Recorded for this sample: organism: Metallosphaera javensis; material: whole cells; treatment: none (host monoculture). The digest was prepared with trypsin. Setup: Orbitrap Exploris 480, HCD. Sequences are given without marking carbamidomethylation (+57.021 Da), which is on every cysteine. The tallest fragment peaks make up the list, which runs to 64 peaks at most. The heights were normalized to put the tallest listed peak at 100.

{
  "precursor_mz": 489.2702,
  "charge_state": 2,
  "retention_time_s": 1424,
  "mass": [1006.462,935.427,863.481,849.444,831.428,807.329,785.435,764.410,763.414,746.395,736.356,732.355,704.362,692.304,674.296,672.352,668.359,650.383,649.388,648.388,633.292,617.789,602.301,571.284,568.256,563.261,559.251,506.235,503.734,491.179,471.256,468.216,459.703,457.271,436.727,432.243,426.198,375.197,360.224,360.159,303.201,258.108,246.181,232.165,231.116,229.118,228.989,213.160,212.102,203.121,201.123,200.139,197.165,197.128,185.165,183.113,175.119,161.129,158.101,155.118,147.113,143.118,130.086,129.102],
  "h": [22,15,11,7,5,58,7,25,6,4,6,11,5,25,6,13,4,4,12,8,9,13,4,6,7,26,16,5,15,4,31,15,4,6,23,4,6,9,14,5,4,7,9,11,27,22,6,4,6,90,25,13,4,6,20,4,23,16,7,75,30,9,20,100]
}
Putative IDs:
  KIM(+15.99)EDVVK (confidence 90%)
Mods: oxidation on M3; Theoretical neutral mass: 976.5263 Da; Error: -0.5 ppm; Bond coverage: 5 of 7; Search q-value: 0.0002; Residues whose order the peaks leave open: M3-D5
Ion assignments:
  129.102 y1-18
  130.086 y1-17
  147.113 y1
  246.181 y2
  457.271 parent-64^2
  633.292 b5
  668.359 b6-64
  672.352 y6-64
  704.362 a6
  732.355 b6
  736.356 y6
  785.435 y7-64
  831.428 b7
  849.444 y7